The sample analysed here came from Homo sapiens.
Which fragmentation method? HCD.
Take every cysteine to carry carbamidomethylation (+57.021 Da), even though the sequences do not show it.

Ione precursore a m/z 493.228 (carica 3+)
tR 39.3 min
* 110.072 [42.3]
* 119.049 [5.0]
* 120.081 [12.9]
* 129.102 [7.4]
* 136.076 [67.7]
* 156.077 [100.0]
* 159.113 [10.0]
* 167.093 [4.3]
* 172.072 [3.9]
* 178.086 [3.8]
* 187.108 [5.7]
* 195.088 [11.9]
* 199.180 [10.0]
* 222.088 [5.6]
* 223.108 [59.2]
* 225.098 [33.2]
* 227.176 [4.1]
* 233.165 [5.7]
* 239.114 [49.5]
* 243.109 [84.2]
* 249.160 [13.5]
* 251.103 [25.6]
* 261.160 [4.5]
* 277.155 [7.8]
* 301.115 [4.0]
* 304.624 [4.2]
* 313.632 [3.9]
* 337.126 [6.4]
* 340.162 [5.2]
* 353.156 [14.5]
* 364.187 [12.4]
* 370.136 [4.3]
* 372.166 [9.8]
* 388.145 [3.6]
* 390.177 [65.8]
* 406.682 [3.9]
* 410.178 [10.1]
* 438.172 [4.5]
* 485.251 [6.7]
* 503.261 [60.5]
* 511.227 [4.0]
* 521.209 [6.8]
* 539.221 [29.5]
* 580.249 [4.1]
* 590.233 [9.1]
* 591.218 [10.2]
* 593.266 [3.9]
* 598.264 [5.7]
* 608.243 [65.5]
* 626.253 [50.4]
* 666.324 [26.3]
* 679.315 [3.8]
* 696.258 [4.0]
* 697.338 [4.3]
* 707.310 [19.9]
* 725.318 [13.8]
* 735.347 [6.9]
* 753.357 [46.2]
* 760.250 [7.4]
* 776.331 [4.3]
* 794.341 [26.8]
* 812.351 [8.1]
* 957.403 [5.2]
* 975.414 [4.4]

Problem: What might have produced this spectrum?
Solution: THNGESVSYLFSH
Estimated probability: 99%

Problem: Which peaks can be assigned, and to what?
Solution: 156.08 is y1, 243.11 is y2, 390.18 is y3, 503.26 is y4, 666.32 is y5, 753.36 is y6, 239.11 is b2, 353.16 is b3, 410.18 is b4, 539.22 is b5, 626.25 is b6, 313.63 is b6^2+, 725.32 is b7, 812.35 is b8, 406.68 is b8^2+, 975.41 is b9, 225.10 is y2-H2O, 372.17 is y3-H2O, 485.25 is y4-H2O, 735.35 is y6-H2O, 521.21 is b5-H2O, 608.24 is b6-H2O, 304.62 is b6-H2O^2+, 707.31 is b7-H2O, 794.34 is b8-H2O, 957.40 is b9-H2O, 511.23 is a5, 159.11 is internal SV-CO, 172.07 is internal NG, 187.11 is internal SV, 223.11 is internal SY-CO, 233.17 is internal LF-CO, 249.16 is internal YL-CO, 251.10 is internal SY, 261.16 is internal LF, 277.16 is internal YL, 301.12 is internal NGE, 364.19 is internal SYL, 388.15 is internal NGES, 438.17 is internal HNGE, 110.07 is Imm-H, 120.08 is Imm-F, 136.08 is Imm-Y

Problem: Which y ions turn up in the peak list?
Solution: y1, y2, y3, y4, y5 and y6.

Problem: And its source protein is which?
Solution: Ribose-phosphate pyrophosphokinase 1 (PRPS1, P60891), residues 303 to 315 (other genes whose proteins hold it: 2).

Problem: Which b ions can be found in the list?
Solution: b2, b3, b4, b5, b6, b7, b8 and b9.